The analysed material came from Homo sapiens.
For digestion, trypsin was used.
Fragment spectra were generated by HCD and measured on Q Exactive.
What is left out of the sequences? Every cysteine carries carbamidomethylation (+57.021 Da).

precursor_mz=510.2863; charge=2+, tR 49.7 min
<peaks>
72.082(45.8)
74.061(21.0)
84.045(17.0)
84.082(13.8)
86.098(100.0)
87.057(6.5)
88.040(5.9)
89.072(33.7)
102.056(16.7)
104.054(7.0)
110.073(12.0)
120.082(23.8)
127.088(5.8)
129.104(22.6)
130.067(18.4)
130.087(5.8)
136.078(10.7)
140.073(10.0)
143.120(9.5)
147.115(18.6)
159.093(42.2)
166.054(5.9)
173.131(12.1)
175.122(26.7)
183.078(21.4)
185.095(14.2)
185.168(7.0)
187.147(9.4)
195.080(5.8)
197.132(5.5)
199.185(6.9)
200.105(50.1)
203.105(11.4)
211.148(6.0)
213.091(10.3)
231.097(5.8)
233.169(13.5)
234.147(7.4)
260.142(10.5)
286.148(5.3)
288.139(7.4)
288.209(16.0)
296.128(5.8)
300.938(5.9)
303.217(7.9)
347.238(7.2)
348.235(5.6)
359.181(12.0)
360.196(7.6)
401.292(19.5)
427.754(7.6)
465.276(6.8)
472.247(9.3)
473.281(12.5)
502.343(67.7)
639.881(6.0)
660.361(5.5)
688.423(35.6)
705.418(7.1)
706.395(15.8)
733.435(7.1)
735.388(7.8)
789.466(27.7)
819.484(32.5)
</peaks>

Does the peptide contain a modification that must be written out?
No, nothing to report.

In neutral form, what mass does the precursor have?
Mass (neutral) 1018.558 Da, computed as (m/z − 1.00728) × 2.

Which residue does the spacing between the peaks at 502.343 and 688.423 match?
Observed difference: 186.080. Matching residue: tryptophan (W). Residue mass: 186.079.

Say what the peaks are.
175.122 → y1+
288.209 → y2+
401.292 → y3+
502.343 → y4+
688.423 → y5+
789.466 → y6+
231.097 → b2+
213.091 → b2-H2O+
102.056 → a1+
203.105 → a2+
74.061 → immonium T
84.045 → immonium E-H2O
86.098 → immonium L/I
159.093 → immonium W

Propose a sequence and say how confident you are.
* ETTWTILR: 99%

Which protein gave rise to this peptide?
Mitochondrial Rho GTPase 2 (RHOT2, Q8IXI1), residues 265 to 272.

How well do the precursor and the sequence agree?
Referenced to the computed m/z of 510.2796, the error is +13.0 ppm.

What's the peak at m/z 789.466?
The ion y6+ accounts for m/z 789.466: the last 6 residues (TWTILR), charge 1+.